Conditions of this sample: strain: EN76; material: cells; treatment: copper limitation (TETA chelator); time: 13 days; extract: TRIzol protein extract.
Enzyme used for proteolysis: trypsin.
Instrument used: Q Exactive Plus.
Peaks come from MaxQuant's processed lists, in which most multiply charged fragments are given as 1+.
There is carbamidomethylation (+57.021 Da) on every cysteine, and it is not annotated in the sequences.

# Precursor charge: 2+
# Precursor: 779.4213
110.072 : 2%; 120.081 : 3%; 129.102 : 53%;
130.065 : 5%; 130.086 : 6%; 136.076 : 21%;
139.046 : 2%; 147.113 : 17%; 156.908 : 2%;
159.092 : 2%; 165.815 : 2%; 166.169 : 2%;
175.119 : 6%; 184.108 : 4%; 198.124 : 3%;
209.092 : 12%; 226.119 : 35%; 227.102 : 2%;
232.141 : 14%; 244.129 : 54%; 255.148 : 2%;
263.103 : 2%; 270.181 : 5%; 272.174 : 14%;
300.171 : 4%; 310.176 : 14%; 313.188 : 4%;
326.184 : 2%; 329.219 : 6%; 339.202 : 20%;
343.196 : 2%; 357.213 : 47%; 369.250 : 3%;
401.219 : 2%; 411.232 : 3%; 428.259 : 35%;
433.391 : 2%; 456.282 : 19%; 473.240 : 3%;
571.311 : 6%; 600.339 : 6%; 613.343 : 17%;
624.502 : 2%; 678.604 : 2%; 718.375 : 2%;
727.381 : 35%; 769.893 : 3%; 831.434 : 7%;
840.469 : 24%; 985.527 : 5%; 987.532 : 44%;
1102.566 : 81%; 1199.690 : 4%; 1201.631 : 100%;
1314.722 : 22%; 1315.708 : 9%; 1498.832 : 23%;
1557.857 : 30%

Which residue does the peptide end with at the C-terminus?
R, that is, arginine.

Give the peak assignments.
175.119 is y1 | 232.141 is y2 | 428.259 is y4 | 613.343 is y6 | 727.381 is y7 | 840.469 is y8 | 987.532 is y9 | 1102.566 is y10 | 1201.631 is y11 | 1314.722 is y12 | 244.129 is b2 | 357.213 is b3 | 456.282 is b4 | 571.311 is b5 | 718.375 is b6 | 411.232 is y4-NH3 | 226.119 is b2-H2O | 227.102 is b2-NH3 | 339.202 is b3-H2O | 329.219 is a3 | 263.103 is DF internal | 120.081 is imm(F)

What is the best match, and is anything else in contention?
DKIVDFLNGQPVGR [99%]

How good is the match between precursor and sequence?
m/z calculated: 779.4228. Resulting error: -2.0 ppm.

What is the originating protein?
Putative pyridoxamine 5'-phosphate oxidase, FMN-binding (NVIE_010540, A0A060HNY6), residues 15 to 28.